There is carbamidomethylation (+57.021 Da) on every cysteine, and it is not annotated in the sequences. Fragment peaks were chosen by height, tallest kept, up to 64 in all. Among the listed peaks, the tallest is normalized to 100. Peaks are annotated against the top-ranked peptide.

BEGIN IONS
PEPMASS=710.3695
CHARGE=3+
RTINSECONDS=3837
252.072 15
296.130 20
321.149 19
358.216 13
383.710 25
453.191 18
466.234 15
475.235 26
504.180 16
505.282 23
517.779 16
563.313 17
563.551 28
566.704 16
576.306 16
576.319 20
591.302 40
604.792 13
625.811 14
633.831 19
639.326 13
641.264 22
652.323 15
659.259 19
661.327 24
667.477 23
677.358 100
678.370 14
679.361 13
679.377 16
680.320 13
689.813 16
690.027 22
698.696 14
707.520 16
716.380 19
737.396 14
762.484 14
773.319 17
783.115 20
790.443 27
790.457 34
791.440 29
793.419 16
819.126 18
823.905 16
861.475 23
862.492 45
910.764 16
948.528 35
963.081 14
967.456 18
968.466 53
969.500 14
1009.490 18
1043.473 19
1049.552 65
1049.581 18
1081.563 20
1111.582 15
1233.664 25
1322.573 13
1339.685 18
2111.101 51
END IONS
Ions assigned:
* 505.282 = y4
* 576.319 = y5 +A
* 677.358 = y6 +T
* 790.443 = y7 +L
* 861.475 = y8 +A
* 948.528 = y9 +S
* 1049.552 = y10 +T
* 296.130 = b3 +SAH
* 680.320 = b7
* 967.456 = b10 +LSS
* 591.302 = b12²⁺ +LT
* 1339.685 = b14 +SA
* 475.235 = b10-H2O²⁺
* 625.811 = b13-H2O²⁺
* 661.327 = b14-H2O²⁺
* 652.323 = a7
Putative peptide: SAHPMGVLSSLTSALTAFNPK (prob. 90%)
Elemental formula: C94H153N25O29S; Bond coverage: 10 of 20; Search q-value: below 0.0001; Precursor neutral mass: 2128.087 Da

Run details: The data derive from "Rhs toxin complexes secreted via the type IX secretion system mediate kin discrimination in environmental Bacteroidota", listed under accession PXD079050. Species: Chryseobacterium nematophagum. Experimental condition: material: culture supernatant (secreted proteins); time: overnight culture; extract: TCA precipitation. The peptides come from proteins digested with trypsin. What were the spectra measured on? timsTOF HT.